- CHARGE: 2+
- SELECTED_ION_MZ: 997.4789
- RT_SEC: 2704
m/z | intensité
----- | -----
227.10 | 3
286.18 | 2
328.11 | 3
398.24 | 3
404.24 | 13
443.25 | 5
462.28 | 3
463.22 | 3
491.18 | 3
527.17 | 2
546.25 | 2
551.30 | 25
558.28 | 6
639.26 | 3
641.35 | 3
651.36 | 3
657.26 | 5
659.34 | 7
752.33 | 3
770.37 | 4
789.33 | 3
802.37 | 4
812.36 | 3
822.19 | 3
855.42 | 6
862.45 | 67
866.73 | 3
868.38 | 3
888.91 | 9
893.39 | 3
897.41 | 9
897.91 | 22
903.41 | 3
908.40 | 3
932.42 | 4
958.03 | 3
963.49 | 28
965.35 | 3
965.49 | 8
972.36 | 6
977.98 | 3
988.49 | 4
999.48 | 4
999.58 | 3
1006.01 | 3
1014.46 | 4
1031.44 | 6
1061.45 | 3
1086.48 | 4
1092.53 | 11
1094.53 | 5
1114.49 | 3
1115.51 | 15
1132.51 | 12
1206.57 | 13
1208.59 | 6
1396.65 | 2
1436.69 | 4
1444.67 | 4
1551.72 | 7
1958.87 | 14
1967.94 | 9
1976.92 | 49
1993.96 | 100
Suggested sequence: SIIEDTENETPDVFWAK [99%]
Mods: none
Elemental formula: C89H132N20O32
Precursor mass error: +5.8 ppm
Matched intensity: 39%
Bonds covered: 10 of 16
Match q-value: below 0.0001
Source protein: L-Ala-D/L-amino acid epimerase (Fjoh_2168, A5FHW9)
Residues: 66-82
Taxon: Flavobacterium johnsoniae
Precursor neutral mass: 1992.943 Da
Peak annotations: 404.24: y3 +WAK, 551.30: y4 +F, 862.45: y7 +PDV, 963.49: y8 +T, 1092.53: y9 +E, 1206.57: y10 +N, 1436.69: y12 +TE, 1551.72: y13 +D, 897.41: y15(2+) +IE, 443.25: b4, 558.28: b5 +D, 659.34: b6 +T, 1031.44: b9 +ENE, 1132.51: b10 +T, 888.91: y15-NH3(2+), 770.37: b7-H2O, 1114.49: b10-H2O

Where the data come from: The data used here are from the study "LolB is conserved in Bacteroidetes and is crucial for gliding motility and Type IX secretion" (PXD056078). Sampled organism(s): Flavobacterium johnsoniae. The peptides result from digestion with trypsin. Source instrument: timsTOF Pro.